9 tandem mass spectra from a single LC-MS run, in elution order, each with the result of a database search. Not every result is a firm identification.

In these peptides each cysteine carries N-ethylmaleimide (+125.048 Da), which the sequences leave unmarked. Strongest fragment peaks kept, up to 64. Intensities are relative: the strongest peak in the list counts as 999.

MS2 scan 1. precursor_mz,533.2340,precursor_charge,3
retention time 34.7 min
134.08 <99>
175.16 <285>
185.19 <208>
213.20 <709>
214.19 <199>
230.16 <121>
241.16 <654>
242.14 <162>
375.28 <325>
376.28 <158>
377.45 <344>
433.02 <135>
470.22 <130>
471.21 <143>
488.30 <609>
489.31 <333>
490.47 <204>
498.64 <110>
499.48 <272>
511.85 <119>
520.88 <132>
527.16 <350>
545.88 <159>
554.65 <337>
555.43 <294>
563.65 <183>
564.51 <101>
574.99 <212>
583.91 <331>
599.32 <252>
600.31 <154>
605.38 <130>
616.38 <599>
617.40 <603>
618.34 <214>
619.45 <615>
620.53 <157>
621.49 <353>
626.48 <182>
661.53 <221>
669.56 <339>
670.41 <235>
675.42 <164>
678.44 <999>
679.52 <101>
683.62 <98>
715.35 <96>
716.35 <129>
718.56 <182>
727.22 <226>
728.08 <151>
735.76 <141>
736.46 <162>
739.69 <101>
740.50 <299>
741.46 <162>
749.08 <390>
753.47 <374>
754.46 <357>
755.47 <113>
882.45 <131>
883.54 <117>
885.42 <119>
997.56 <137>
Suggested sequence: [Delta:H(2)C(2)]-HGSYEDAVHSGALND
Probability correct: 0.80
Annotation: 134.08 [y1], 230.16 [y2-H2O], 471.21 [b4], 511.85 [b9++], 527.16 [precursor-H2O+++], 583.91 [b11++], 619.45 [b12++], 715.35 [b6], 885.42 [b8]

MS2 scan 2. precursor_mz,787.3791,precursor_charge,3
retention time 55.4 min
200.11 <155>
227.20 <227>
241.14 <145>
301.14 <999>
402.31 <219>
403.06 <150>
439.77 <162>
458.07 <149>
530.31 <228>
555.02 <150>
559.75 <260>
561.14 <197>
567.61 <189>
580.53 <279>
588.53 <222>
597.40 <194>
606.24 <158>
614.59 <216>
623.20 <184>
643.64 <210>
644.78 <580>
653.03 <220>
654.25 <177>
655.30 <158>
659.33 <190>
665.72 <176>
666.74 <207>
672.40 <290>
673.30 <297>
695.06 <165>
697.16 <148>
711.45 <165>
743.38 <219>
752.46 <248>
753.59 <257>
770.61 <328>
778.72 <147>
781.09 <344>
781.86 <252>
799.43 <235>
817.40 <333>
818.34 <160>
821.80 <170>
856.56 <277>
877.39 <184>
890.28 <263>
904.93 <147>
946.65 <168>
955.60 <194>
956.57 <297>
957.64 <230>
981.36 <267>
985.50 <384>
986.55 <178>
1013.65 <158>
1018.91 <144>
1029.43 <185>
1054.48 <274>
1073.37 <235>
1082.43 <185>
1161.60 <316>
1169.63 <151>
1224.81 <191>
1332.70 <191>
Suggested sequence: [Acetyl]-SRWDETPASQM[Oxidation]GGSTPVLTPGK
Probability correct: 0.60
Annotation: 301.14 [y3], 402.31 [y4], 458.07 [b7++], 597.40 [y6-NH3], 614.59 [y6], 644.78 [y13++], 711.45 [y7], 799.43 [b6-H2O], 817.40 [b6], 818.34 [b6 M+1], 956.57 [y10], 957.64 [y10 M+1], 985.50 [b8], 986.55 [b8 M+1], 1013.65 [y11], 1054.48 [b9-H2O]

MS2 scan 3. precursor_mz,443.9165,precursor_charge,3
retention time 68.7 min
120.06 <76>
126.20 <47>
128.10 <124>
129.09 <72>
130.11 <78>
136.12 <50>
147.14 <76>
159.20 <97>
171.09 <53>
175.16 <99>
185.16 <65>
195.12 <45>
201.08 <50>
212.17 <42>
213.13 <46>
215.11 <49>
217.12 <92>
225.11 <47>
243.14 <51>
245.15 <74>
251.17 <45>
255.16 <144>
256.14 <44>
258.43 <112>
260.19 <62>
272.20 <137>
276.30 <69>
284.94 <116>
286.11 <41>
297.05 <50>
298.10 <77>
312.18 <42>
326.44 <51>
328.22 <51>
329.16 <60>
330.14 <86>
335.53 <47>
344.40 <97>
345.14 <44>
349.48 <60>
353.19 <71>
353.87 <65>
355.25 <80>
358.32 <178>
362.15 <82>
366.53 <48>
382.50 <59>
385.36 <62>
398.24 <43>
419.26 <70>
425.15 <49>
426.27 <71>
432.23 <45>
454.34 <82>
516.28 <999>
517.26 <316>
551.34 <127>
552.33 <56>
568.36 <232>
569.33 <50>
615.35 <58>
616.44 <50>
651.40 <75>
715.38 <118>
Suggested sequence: [Acetyl]-KLAVNM[Oxidation]VPFPR
Probability correct: 0.55
Annotation: 120.06 [imm. F], 171.09 [b1], 175.16 [y1], 255.16 [y2-NH3], 272.20 [y2], 284.94 [b5++], 355.25 [b3], 358.32 [b6++], 419.26 [y3], 454.34 [b4], 516.28 [y4], 517.26 [y4 M+1], 551.34 [b5-NH3], 552.33 [b5-NH3 M+1], 568.36 [b5], 615.35 [y5], 715.38 [b6]

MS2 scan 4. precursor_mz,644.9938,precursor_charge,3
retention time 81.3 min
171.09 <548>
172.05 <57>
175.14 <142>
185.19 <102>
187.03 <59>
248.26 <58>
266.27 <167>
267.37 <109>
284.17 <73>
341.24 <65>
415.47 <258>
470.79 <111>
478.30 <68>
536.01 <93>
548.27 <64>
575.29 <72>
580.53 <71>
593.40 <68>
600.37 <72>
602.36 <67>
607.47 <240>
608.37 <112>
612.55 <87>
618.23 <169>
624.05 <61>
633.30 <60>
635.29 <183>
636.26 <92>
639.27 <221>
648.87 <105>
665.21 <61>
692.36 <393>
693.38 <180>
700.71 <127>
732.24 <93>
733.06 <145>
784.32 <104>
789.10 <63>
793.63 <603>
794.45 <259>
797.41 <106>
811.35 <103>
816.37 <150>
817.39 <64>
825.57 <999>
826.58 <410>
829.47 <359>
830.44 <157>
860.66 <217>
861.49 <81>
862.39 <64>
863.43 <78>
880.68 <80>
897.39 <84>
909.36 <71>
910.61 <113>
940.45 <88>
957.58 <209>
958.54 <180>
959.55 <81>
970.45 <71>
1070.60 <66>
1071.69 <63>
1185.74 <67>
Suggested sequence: [Acetyl]-LKGEM[Oxidation]MDLQHGSLFLR
Probability correct: 0.85
Backbone bonds with an ion: 11 of 15
Species: Homo sapiens
Annotation: 171.09 [b3++], 175.14 [y1], 266.27 [b2-H2O], 284.17 [b2], 341.24 [b3], 415.47 [y7++], 536.01 [y9++], 548.27 [y4], 600.37 [b5-NH3], 635.29 [y5], 636.26 [y5 M+1], 639.27 [precursor-H2O+++], 692.36 [y6], 732.24 [y12++], 816.37 [y14-H2O++], 825.57 [y14++], 829.47 [y7], 830.44 [y7 M+1], 863.43 [b7], 957.58 [y8], 1070.60 [y9], 1185.74 [y10]

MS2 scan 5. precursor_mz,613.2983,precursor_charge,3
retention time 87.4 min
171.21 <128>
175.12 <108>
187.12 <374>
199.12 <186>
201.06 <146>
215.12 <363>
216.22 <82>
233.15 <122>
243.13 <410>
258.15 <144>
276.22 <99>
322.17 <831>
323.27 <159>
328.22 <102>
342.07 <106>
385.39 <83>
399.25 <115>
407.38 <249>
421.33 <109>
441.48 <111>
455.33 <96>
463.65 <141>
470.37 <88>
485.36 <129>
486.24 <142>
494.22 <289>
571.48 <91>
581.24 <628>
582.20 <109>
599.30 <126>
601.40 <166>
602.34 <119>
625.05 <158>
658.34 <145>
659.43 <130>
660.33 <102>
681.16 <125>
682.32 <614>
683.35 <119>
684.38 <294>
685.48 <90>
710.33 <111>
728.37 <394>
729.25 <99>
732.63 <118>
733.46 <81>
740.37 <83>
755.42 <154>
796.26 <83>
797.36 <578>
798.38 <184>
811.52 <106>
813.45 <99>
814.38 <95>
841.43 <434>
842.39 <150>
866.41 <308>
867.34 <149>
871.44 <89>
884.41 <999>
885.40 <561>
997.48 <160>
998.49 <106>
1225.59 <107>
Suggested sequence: [Delta:H(2)C(2)]-TDLEKDIISDTSGDFR
Probability correct: 0.85
Backbone bonds with an ion: 12 of 15
Annotation: 175.12 [y1], 215.12 [a2], 243.13 [b2], 322.17 [y2], 328.22 [a3], 399.25 [y7++], 421.33 [b7++], 485.36 [b4], 494.22 [y4], 581.24 [y5], 582.20 [y5 M+1], 682.32 [y6], 683.35 [y6 M+1], 710.33 [b6-H2O], 728.37 [b6], 729.25 [b6 M+1], 797.36 [y7], 813.45 [a7], 841.43 [b7], 842.39 [b7 M+1], 884.41 [y8], 885.40 [y8 M+1], 997.48 [y9], 998.49 [y9 M+1], 1225.59 [y11]

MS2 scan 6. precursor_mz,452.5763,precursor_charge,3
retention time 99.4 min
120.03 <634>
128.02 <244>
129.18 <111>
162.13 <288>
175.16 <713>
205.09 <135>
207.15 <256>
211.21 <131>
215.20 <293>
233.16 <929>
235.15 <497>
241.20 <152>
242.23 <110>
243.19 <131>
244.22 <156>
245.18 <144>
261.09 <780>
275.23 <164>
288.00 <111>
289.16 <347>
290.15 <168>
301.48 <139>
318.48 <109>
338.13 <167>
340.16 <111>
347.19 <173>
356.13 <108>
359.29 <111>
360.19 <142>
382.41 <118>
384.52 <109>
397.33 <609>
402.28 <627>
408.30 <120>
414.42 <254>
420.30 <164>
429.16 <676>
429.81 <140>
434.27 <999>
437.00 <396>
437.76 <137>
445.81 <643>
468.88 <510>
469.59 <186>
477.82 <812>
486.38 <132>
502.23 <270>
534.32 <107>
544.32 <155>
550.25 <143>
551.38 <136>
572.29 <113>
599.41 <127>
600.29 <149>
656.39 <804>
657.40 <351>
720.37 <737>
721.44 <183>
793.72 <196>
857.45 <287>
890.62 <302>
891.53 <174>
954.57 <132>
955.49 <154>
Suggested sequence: [Acetyl]-VFIPHGLIM[Oxidation]DR
Probability correct: 0.85
Backbone bonds with an ion: 9 of 10
Annotation: 120.03 [imm. F], 175.16 [y1], 261.09 [a2], 289.16 [b2], 290.15 [y2], 347.19 [b6++], 402.28 [b3], 429.16 [y7++], 437.00 [y3], 477.82 [y8++], 550.25 [y4], 720.37 [y6], 721.44 [y6 M+1], 857.45 [y7], 954.57 [y8]

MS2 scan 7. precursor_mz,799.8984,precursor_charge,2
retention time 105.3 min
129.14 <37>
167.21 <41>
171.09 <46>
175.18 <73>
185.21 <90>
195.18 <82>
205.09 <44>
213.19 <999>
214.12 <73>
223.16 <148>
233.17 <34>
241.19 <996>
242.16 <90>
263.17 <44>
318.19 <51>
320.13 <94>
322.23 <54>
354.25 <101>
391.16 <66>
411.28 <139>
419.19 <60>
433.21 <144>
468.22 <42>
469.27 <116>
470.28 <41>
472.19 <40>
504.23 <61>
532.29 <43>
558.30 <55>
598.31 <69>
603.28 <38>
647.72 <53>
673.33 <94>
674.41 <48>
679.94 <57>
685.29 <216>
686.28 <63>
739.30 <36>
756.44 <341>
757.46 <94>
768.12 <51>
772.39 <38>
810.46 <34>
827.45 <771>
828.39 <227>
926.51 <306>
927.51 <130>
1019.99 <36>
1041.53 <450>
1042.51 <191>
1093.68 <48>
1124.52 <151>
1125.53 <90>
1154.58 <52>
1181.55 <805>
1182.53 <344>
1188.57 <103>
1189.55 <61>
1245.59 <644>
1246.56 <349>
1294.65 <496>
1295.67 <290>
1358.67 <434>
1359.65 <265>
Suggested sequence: [Acetyl]-VVIGM[Oxidation]DVAASEFFR
Probability correct: 0.85
Backbone bonds with an ion: 12 of 13
Species: Homo sapiens
Annotation: 175.18 [y1], 213.19 [a2], 223.16 [b2-H2O], 241.19 [b2], 322.23 [y2], 354.25 [b3], 411.28 [b4], 469.27 [y3], 470.28 [y3 M+1], 558.30 [b5], 598.31 [y4], 673.33 [b6], 674.41 [b6 M+1], 679.94 [y12++], 685.29 [y5], 686.28 [y5 M+1], 739.30 [y6-NH3], 756.44 [y6], 757.46 [y6 M+1], 772.39 [b7], 810.46 [y7-NH3], 827.45 [y7], 828.39 [y7 M+1], 926.51 [y8], 927.51 [y8 M+1], 1041.53 [y9], 1042.51 [y9 M+1], 1188.57 [y10], 1189.55 [y10 M+1], 1245.59 [y11], 1246.56 [y11 M+1], 1358.67 [y12], 1359.65 [y12 M+1]

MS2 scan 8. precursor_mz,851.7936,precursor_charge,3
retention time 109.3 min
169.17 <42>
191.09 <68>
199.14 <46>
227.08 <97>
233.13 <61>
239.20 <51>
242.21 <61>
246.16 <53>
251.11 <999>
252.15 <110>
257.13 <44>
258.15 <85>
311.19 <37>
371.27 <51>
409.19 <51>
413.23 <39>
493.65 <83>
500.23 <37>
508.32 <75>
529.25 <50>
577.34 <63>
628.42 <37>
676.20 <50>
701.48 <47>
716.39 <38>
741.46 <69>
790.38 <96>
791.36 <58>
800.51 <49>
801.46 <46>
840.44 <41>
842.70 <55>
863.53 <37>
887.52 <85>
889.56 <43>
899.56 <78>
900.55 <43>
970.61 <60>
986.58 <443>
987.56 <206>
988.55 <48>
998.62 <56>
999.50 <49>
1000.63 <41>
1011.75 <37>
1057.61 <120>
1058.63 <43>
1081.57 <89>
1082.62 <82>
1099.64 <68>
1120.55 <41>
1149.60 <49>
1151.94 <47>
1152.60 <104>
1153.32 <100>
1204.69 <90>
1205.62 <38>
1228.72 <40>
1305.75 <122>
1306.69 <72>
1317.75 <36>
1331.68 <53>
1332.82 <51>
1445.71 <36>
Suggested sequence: VETGVLKPGM[Oxidation]VVTFAPVNVTTEVK + a sodium ion in place of a proton (+21.982 Da) (site open)
Probability correct: 0.90
Annotation: 233.13 [b2-H2O], 246.16 [y2], 251.11 [b2], 409.19 [b4], 493.65 [y9++], 508.32 [b5], 577.34 [y5], 790.38 [y7], 791.36 [y7 M+1], 889.56 [y8], 986.58 [y9], 987.56 [y9 M+1], 1057.61 [y10], 1058.63 [y10 M+1], 1081.57 [b21-NH3++ or b21-H2O++], 1149.60 [b11], 1152.60 [y22++], 1204.69 [y11], 1205.62 [y11 M+1], 1305.75 [y12], 1306.69 [y12 M+1], 1331.68 [b13-H2O], 1332.82 [b13-H2O M+1]

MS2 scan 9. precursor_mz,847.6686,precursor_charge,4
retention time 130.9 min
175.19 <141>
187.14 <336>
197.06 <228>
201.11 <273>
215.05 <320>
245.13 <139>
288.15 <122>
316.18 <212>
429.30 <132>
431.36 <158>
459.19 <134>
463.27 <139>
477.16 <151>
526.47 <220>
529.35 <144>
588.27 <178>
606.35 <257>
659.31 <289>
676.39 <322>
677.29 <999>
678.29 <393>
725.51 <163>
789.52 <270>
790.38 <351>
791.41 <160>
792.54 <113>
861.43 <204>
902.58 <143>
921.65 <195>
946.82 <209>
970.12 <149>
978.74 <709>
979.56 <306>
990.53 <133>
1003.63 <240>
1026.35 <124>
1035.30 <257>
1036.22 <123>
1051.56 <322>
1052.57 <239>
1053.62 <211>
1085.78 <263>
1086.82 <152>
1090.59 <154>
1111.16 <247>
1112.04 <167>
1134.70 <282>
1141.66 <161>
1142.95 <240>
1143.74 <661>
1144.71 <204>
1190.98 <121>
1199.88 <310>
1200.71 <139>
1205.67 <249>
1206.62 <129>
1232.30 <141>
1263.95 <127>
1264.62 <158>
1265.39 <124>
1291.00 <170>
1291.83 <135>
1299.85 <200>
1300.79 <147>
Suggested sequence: [Acetyl]-TAFDEAIAELDTLNEESYKDSTLIM[Oxidation]QLLR
Probability correct: 0.85
Backbone bonds with an ion: 21 of 28
Annotation: 175.19 [y1], 187.14 [a2], 215.05 [b2], 288.15 [y2], 459.19 [b4-H2O], 477.16 [b4], 529.35 [y4], 588.27 [b5-H2O], 606.35 [b5], 659.31 [b6-H2O or y5-NH3], 676.39 [y5], 677.29 [b6], 678.29 [b6 M+1], 789.52 [y6], 790.38 [b7], 791.41 [b7 M+1], 861.43 [b8], 902.58 [y7], 921.65 [y15++], 978.74 [y16++], 990.53 [b9], 1003.63 [y8], 1035.30 [y17++], 1085.78 [y18++], 1090.59 [y9], 1142.95 [y19++], 1199.88 [y20++], 1205.67 [y10], 1206.62 [y10 M+1], 1264.62 [y21++], 1299.85 [y22++]

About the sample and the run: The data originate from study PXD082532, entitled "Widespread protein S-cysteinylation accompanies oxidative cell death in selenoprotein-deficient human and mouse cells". The study's record names Homo sapiens and Mus musculus. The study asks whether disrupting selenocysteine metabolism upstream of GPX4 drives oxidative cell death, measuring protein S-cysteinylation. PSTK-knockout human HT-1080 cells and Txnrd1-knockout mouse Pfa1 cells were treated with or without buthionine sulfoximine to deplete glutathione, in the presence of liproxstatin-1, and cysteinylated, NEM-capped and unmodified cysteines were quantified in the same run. Sample details: extract: in-gel tryptic digest. Enzyme used for proteolysis: trypsin. Acquisition details: instrument Orbitrap Fusion Lumos, fragmentation HCD. The fragment scans are low resolution (about ±0.5 m/z).